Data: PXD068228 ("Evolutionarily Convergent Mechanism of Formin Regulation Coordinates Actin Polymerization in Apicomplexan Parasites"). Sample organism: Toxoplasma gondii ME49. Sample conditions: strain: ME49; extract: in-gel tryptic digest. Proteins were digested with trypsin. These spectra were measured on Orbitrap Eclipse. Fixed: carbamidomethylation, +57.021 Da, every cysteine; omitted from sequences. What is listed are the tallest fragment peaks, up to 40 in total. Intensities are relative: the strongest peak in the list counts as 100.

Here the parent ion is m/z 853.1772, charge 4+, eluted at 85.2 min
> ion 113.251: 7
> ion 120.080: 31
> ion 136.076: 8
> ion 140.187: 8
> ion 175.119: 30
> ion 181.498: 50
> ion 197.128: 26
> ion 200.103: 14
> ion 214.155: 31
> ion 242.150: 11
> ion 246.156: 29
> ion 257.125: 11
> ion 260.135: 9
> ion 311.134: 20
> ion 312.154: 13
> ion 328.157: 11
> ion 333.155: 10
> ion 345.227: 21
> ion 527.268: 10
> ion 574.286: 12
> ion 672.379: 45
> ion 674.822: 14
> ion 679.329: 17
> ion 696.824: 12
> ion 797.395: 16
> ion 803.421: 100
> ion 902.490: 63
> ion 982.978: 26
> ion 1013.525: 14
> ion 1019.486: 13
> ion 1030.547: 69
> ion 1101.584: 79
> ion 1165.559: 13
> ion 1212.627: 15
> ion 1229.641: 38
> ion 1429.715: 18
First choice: QLSVEM(+15.99)NPHLEALNQFNAQQAQVMNNVVAR
Match confidence: 90%
Modified residues: oxidation on M6 | Formula: C144H233N45O47S2 | Bonds covered: 11 of 29 | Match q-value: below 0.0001 | Measured neutral mass: 3408.680 Da
Peaks accounted for: 120.080: imm. F | 175.119: y1 | 200.103: int(AQ) | 214.155: a2 | 242.150: b2 | 246.156: y2 | 257.125: int(QQ) | 312.154: b3-NH3 | 333.155: int(FNA) | 345.227: y3 | 574.286: b10-H2O++ | 672.379: y6 | 803.421: y7 | 902.490: y8 | 1013.525: y9-NH3 | 1030.547: y9 | 1101.584: y10 | 1165.559: b10 | 1212.627: y11-NH3 | 1229.641: y11